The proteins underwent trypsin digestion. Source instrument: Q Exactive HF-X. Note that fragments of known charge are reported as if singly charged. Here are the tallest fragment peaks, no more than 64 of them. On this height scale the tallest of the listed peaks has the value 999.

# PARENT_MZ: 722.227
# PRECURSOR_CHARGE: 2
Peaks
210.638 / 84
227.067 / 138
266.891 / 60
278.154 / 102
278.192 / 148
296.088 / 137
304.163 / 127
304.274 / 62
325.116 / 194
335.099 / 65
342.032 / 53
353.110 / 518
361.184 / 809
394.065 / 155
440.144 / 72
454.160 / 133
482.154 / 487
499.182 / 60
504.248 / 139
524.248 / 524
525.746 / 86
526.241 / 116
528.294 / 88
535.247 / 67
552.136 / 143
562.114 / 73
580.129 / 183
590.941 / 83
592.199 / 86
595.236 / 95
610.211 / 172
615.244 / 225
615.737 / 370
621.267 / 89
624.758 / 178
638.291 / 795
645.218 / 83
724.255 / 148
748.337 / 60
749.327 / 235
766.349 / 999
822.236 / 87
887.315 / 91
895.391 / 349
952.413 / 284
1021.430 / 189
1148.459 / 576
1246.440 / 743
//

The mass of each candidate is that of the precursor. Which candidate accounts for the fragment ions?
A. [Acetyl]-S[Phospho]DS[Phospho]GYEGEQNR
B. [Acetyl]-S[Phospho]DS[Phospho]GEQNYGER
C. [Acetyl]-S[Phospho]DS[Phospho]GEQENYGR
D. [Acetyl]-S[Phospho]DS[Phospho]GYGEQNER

B ([Acetyl]-S[Phospho]DS[Phospho]GEQNYGER).

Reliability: very strong
Identified fragments:
- 304.163: y2
- 361.184: y3
- 524.248: y4
- 638.291: y5
- 766.349: y6
- 895.391: y7
- 952.413: y8
- 621.267: y5-NH3
- 748.337: y6-H2O
- 749.327: y6-NH3
- 1021.430: y9-H3PO4
- 227.067: b2-H3PO4
- 394.065: b3-H3PO4
- 580.129: b5-H3PO4
- 822.236: b7-H3PO4